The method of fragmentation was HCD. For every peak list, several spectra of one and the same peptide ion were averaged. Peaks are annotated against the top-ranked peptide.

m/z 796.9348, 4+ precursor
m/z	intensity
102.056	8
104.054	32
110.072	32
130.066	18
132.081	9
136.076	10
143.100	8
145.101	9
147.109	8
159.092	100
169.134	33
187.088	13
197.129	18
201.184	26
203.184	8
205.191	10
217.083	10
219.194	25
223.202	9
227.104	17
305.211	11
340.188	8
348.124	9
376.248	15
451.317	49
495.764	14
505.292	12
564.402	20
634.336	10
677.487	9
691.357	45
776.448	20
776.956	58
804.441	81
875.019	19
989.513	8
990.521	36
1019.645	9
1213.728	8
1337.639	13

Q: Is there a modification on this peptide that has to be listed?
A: Yes, namely an iTRAQ 8-plex tag on the N-terminus and an iTRAQ 8-plex tag on K23.

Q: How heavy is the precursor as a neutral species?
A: 3183.710 Da; that is (m/z − 1.00728) times 4.

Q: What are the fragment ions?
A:
159.092	Imm-W
804.441	b5
776.956	y11^2
451.317	y1
691.357	b4
990.521	b6
169.134	int. VP-28
110.072	Imm-H
104.054	Imm-M
564.402	y2
776.448	a5
875.019	y13^2
197.129	int. VP
227.104	int. PE
376.248	b1
1337.639	b9
505.292	b2
305.211	intact tag
634.336	b3
217.083	int. TD
677.487	y3
348.124	int. MTD
1019.645	y6
102.056	Imm-E
340.188	int. PEL
1213.728	y8

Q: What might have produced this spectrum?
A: {"[iTRAQ8plex]-AEEGIWMTDVPVPELGHNDLLIK[iTRAQ8plex]": "secure, 99%"}

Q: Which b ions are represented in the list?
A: b1, b2, b3, b4, b5, b6 and b9.

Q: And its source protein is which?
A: L-threonine 3-dehydrogenase (tdh, P07913), residues 9 to 31.

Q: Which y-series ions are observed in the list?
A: y1, y2, y3, y6, y8, y11 and y13.